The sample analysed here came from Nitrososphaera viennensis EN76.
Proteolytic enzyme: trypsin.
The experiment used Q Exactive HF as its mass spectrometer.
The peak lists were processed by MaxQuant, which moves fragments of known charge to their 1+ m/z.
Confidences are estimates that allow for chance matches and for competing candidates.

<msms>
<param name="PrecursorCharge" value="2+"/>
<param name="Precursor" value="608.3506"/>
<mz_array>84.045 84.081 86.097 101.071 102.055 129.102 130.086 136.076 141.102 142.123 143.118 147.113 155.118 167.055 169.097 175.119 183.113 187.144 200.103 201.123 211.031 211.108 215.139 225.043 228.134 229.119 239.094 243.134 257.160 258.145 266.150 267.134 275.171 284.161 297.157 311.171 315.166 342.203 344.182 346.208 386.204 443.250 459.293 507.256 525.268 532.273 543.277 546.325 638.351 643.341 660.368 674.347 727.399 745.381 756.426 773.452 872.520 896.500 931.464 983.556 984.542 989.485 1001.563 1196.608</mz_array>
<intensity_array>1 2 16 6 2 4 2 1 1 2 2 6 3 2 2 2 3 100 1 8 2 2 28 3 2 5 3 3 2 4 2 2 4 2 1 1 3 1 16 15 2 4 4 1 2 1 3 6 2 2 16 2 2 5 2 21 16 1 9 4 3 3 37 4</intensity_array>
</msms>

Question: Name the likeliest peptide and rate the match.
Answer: TIEVLNSIAQK
Certainty: 0.99
Other possibilities: none in contention

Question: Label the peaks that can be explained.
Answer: 187.14 (a2) | 1001.56 (y9) | 215.14 (b2) | 773.45 (y7) | 86.10 (L/I immonium) | 344.18 (b3) | 660.37 (y6) | 872.52 (y8) | 346.21 (y3) | 201.12 (int. SI) | 147.11 (y1) | 546.33 (y5) | 101.07 (Q immonium) | 229.12 (int. EV) | 459.29 (y4) | 258.15 (y2-NH3) | 443.25 (b4) | 129.10 (y1-H2O) | 275.17 (y2) | 983.56 (y9-H2O) | 183.11 (int. SI-H2O) | 315.17 (int. LNS) | 984.54 (y9-NH3) | 243.13 (int. IE) | 257.16 (y2-H2O) | 130.09 (y1-NH3) | 102.06 (E immonium) | 228.13 (int. LN) | 643.34 (y6-NH3) | 211.11 (int. EV-H2O) | 756.43 (y7-NH3) | 386.20 (int. NSIA) | 84.08 (K-NH3 immonium) | 84.05 (E-H2O immonium) | 200.10 (int. AQ) | 297.16 (int. LNS-H2O) | 342.20 (int. IEV)

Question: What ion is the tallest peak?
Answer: The annotation at m/z 187.144 is a2, which stands for the first 2 residues (TI), charge 1+, minus CO.